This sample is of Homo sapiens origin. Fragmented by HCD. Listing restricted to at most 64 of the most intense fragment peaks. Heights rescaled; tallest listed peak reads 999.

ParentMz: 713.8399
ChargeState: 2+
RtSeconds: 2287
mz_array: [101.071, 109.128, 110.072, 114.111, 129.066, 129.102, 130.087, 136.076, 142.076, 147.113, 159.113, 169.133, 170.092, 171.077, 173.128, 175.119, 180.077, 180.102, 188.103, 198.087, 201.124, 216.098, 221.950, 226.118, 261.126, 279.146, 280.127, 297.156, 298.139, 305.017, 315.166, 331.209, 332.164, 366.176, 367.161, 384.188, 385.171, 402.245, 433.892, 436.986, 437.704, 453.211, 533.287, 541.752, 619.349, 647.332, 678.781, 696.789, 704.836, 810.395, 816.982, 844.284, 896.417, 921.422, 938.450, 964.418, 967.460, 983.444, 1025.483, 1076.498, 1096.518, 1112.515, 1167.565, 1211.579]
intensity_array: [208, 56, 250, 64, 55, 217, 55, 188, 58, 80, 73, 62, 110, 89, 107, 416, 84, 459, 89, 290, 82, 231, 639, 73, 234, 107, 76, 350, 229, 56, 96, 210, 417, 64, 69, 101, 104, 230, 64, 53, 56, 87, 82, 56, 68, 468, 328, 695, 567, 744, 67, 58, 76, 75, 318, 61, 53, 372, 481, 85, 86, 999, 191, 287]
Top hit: QSVSSQYNMAGVR (99%)
Modified residues: none | Elemental formula: C58H95N19O21S | Theoretical neutral mass: 1425.6671 Da | Residues whose order the peaks leave open: Q1-S2, G11-V12
Peaks accounted for:
101.071 a1
129.066 int(AG)
136.076 imm Y
175.119 y1
188.103 a2
198.087 b2-H2O
216.098 b2
297.156 b3-H2O
298.139 b3-NH3
315.166 b3
331.209 y3
384.188 b4-H2O
385.171 b4-NH3
402.245 y4
533.287 y5
647.332 y6
704.836 p-H2O^2
810.395 y7
921.422 y8-NH3
938.450 y8
1025.483 y9
1112.515 y10
1211.579 y11
Apparently also in the isolation window: IM(+15.99)AISAGDAYASNK, charge 2, m/z 714.34; its peaks: y1 147.113, b2 261.126, b3 332.164, y9 896.417, y10 983.444, y12 1167.565